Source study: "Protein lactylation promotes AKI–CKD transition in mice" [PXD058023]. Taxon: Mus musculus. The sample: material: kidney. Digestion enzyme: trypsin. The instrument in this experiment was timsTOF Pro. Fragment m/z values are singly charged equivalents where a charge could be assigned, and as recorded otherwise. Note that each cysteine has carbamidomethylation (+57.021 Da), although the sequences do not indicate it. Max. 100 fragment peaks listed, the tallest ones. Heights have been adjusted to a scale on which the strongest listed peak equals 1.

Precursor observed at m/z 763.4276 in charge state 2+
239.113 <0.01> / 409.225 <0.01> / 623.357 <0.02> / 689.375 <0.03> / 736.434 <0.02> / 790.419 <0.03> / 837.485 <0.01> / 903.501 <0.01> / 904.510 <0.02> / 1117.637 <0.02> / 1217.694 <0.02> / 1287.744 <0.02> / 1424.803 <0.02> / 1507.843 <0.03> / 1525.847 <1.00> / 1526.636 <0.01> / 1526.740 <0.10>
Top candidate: THAVK[hydroxyisobutyryl]LTGWGTLR (fairly confident, 90%)
Molecular formula: C69H112N20O19
Calculated monoisotopic mass: 1524.8413 Da
Precursor error: -0.4 ppm
Bond coverage: 6 of 12
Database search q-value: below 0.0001
From protein: Tubulointerstitial nephritis antigen-like (Tinag, Q9WUR0)
Position in protein: 409-421
Species: Mus musculus
Neutral mass: 1524.841 Da
Fragment annotation: 239.113 [b2], 409.225 [b4], 623.357 [b5], 689.375 [y6], 736.434 [b6], 790.419 [y7], 837.485 [b7], 903.501 [y8], 1117.637 [y9], 1287.744 [y11], 1424.803 [y12], 1525.847 [precursor]